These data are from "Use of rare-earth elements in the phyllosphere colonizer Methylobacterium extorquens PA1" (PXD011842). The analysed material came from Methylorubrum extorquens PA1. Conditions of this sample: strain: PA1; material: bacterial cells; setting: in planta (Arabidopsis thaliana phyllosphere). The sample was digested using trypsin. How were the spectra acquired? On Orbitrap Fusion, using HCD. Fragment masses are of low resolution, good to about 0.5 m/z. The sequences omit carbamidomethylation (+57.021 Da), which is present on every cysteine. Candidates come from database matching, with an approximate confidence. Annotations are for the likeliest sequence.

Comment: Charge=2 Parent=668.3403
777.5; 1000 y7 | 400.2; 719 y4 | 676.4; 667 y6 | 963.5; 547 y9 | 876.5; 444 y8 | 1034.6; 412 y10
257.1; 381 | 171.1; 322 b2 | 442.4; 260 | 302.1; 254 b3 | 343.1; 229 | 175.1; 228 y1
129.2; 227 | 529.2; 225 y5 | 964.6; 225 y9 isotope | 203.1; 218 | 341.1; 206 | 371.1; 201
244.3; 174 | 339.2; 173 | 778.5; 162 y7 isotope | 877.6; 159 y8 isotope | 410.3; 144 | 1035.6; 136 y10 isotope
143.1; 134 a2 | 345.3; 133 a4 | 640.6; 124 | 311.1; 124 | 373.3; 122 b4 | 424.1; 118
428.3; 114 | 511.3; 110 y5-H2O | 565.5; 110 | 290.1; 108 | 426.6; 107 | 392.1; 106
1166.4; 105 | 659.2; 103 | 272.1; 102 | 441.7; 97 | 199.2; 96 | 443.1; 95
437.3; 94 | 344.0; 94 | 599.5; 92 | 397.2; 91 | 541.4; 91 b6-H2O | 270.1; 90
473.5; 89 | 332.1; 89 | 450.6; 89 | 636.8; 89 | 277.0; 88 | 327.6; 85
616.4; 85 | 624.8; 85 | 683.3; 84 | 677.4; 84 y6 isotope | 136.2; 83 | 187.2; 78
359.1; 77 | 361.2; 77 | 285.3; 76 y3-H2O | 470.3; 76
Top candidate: VAMASVTFEPGAR, probability 0.99
Molecular formula: C58H94N16O18S
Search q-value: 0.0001
Measured neutral mass: 1334.666 Da